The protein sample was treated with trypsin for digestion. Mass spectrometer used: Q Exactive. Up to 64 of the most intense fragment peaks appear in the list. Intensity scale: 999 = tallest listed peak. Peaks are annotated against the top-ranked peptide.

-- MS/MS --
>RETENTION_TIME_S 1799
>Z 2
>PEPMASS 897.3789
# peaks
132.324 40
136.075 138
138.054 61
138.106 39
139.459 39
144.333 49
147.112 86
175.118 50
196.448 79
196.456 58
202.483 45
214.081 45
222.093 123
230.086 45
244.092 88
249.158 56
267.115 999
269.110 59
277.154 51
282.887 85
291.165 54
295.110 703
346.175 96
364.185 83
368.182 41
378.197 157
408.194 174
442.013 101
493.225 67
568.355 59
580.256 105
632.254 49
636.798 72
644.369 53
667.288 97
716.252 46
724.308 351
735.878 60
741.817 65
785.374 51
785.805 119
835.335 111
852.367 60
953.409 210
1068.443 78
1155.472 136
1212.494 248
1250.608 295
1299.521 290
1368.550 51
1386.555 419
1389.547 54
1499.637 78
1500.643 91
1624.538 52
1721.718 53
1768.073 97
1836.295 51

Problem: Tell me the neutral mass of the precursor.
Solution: It comes to 1792.743 Da, via (m/z − 1.00728) × 2.

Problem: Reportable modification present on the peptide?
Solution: No, there is none to report.

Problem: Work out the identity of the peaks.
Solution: y1 +K (147.112), y3 +GS (291.165), y4 +S (378.197), y5 +D (493.225), y6 +S (580.256), y7 +S (667.288), y8 +G (724.308), y9 +Q (852.367), y10 +T (953.409), y11 +D (1068.443), y12 +S (1155.472), y13 +G (1212.494), y14 +S (1299.521), y15 +S (1386.555), y16 +L (1499.637), b2 +MY (295.110), b3 +L (408.194), y9-17 (835.335), y15-18 (1368.550), y16-17^2 (741.817), a2 (267.115), int. YL-28 (249.158), int. YL (277.154), int. YLS-18 (346.175), int. YLS (364.185), Y immonium (136.075), y16 iso1 (1500.643)

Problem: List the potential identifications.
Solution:
1. MYLSSGSDTQGSSDSGSK 0.99

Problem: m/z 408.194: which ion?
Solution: m/z 408.194, ion b3, the first 3 residues (MYL), charge 1+.